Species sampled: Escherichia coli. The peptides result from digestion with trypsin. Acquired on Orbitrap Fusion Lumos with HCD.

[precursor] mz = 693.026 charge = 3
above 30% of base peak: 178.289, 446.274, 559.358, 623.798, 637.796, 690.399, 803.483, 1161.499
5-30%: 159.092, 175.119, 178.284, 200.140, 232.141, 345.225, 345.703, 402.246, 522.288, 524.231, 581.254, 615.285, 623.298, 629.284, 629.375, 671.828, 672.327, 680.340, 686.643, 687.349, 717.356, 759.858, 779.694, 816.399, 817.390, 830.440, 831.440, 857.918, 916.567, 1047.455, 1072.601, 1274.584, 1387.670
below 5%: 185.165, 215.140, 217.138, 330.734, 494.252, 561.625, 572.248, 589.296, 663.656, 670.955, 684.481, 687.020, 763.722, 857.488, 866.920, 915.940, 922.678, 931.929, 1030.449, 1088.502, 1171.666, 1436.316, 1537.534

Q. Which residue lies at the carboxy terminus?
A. Arginine, symbol R.

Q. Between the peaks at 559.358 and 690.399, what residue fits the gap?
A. The gap amounts to 131.041; the matching residue is methionine (M) at residue mass 131.040.

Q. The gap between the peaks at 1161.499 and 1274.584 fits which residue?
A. The step is 113.085; leucine or isoleucine (L/I) has residue mass 113.084 and matches it.

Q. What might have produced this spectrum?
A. {"WGIHSTYSDNLLMLTLGR": "99%"}

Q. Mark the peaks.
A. 159.092 W immonium | 175.119 y1 | 215.140 int LT | 232.141 y2 | 345.225 y3 | 345.703 y6(2+) | 402.246 y7(2+) | 446.274 y4 | 494.252 b4 | 524.231 b9(2+) | 559.358 y5 | 572.248 b10-H2O(2+) | 581.254 b10(2+) | 629.284 b11-NH3(2+) | 637.796 b11(2+) | 687.020 parent-H2O(3+) | 687.349 parent-NH3(3+) | 690.399 y6 | 759.858 b13(2+) | 803.483 y7 | 816.399 b14(2+) | 857.918 b15-H2O(2+) | 866.920 b15(2+) | 916.567 y8 | 1047.455 b9 | 1161.499 b10 | 1274.584 b11 | 1387.670 b12

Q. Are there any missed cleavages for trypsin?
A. No missed sites.

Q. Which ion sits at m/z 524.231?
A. mz=524.231; ion=b9(2+); description=the first 9 residues (WGIHSTYSD), charge 2+

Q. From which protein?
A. Respiratory nitrate reductase 1 alpha chain (narG, P09152), residues 1096 to 1113.